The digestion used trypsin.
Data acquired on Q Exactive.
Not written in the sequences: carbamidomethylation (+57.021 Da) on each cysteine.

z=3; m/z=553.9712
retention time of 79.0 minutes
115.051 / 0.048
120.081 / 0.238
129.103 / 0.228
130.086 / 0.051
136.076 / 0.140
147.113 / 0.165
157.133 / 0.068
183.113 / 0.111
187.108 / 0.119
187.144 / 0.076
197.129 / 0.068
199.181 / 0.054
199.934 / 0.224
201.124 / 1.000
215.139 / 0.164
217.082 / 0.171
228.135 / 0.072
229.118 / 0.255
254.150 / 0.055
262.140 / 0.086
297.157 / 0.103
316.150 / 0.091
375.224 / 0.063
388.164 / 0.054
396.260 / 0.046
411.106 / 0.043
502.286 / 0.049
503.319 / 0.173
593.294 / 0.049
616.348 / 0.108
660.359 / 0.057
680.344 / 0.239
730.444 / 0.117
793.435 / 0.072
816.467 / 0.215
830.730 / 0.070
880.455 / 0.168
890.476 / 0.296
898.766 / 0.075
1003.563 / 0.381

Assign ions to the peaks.
m/z 147.113: y1 +K
m/z 262.140: y2 +D
m/z 375.224: y3 +L
m/z 503.319: y4 +K
m/z 730.444: y6 +NI
m/z 890.476: y7 +C
m/z 1003.563: y8 +L
m/z 502.286: y8²⁺
m/z 229.118: b2 +DL
m/z 129.103: y1-H2O
m/z 130.086: y1-NH3
m/z 201.124: a2
m/z 187.144: internal-IT-CO
m/z 197.129: internal-IT-H2O
m/z 215.139: internal-IT
m/z 217.082: internal-TD
m/z 228.135: internal-NI
m/z 316.150: internal-TDV
m/z 388.164: internal-LCN

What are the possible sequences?
DLITDVLCNIKLDK - confident

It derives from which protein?
HPF/RaiA family ribosome-associated protein (FUT82_00310, A0A0B7H088, Treponema phagedenis), residues 32 to 45.

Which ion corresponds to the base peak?
You are looking at a2 at m/z 201.124, which corresponds to the first 2 residues (DL), charge 1+, minus CO.